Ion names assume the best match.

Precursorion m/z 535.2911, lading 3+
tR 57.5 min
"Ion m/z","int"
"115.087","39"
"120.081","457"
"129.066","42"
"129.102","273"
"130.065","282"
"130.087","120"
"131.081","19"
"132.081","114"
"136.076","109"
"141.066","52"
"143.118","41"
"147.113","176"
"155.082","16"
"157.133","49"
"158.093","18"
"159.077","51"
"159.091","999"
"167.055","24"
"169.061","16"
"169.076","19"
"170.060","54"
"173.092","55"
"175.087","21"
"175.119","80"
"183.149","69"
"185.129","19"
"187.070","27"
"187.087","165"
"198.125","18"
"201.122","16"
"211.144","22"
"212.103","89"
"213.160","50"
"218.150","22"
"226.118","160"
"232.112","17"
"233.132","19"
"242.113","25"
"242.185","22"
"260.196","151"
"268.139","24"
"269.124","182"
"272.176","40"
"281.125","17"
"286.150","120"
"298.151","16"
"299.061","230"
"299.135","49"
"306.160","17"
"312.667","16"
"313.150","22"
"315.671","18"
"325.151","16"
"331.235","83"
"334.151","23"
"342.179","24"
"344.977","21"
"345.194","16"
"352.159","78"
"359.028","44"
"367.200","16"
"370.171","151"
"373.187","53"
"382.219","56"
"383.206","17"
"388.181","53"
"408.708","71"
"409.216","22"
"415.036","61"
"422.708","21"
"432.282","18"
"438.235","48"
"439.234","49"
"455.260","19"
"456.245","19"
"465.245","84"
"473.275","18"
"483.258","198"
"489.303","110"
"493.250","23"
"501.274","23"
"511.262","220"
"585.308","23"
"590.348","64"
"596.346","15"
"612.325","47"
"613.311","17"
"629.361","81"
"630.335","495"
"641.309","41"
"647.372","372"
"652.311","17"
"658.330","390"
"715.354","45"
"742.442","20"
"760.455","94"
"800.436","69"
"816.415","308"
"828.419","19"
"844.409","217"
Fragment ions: y1 147.113, y2 260.196, y3 331.235, y4 432.282, y5 489.303, y6 590.348, y7 647.372, y8 760.455, b2 286.150, b3 383.206, b4 511.262, b5 658.330, b6 844.409, b6(2+) 422.708, y1-H2O 129.102, y1-NH3 130.087, y2-H2O 242.185, y7-H2O 629.361, y8-H2O 742.442, b2-H2O 268.139, b2-NH3 269.124, b4-H2O 493.250, b5-NH3 641.309, a5 630.335, a6 816.415, internal GT-CO 131.081, internal GT-H2O 141.066, internal TA-H2O 155.082, internal AL-CO 157.133, internal GT 159.077, internal TA 173.092, internal AL 185.129, internal PQ-CO 198.125, internal PQ 226.118, internal PQF 373.187, internal RPQ 382.219, F immonium 120.081, W immonium 159.091
Peptide: ERPQFWIGTGTALK (99%)
PTMs: none
Calculated monoisotopic mass: 1602.8518 Da
Intensity explained: 64%
Cleavages seen: 12 of 13
Precursor neutral mass: 1602.851 Da
Stretches of unproven order: E1-R2

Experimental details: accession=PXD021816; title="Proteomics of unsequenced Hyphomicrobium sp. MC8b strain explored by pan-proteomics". organism=Hyphomicrobium sp. MC8b. Sample details: strain: MC8b; material: cells; medium: mineral minimal medium; time: exponential phase; genome: PRJEB40967. Peptides were produced with trypsin as the protease. Mass spectrometer: Q Exactive HF.